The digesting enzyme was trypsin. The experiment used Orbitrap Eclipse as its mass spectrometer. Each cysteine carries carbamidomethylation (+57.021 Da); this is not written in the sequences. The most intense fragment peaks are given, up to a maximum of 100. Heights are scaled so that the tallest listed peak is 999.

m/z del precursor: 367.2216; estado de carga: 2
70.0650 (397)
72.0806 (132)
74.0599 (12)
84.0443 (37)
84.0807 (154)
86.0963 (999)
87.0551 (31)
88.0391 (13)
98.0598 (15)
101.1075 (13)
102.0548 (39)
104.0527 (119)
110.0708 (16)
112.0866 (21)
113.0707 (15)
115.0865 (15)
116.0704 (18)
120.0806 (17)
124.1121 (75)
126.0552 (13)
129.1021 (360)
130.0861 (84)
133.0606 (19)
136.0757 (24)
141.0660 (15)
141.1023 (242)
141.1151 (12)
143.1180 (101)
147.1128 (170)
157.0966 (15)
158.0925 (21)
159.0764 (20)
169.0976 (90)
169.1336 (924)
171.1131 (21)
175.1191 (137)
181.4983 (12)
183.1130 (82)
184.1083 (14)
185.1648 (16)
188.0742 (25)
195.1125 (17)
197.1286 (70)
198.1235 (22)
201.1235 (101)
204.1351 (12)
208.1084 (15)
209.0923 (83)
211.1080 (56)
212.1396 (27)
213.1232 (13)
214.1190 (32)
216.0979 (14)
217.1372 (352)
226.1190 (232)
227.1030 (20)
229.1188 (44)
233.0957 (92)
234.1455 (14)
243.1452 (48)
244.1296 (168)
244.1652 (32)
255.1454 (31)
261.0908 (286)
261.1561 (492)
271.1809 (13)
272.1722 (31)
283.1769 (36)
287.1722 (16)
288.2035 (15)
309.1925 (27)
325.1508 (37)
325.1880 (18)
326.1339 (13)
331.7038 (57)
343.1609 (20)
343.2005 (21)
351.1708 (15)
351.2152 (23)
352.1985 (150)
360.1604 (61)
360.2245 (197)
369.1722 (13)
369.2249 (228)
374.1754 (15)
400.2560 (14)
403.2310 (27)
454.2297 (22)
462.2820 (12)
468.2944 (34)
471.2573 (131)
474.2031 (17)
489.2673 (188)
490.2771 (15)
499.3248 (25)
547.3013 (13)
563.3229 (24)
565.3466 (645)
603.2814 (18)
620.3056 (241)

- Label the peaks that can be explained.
  y1 +R at 175.1191, y2 +P at 272.1722, y3 +P at 369.2249, y4 +V at 468.2944, y5 +P at 565.3466, y5²⁺ at 283.1769, y6²⁺ +P at 331.7038, b2 +AP at 169.0976, y1-NH3 at 158.0925, y2-NH3 at 255.1454, y3-H2O at 351.2152, y3-NH3 at 352.1985, a2 at 141.1023, imm P at 70.0650, imm V at 72.0806, imm R-NH3 at 112.0866

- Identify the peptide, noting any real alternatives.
  APPVPPR (secure)

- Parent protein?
  Dense granule protein GRA8 (GRA8, S8F761), residues 188 to 194.

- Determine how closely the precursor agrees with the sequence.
  With a calculated m/z of 367.2214, the error comes to +0.5 ppm.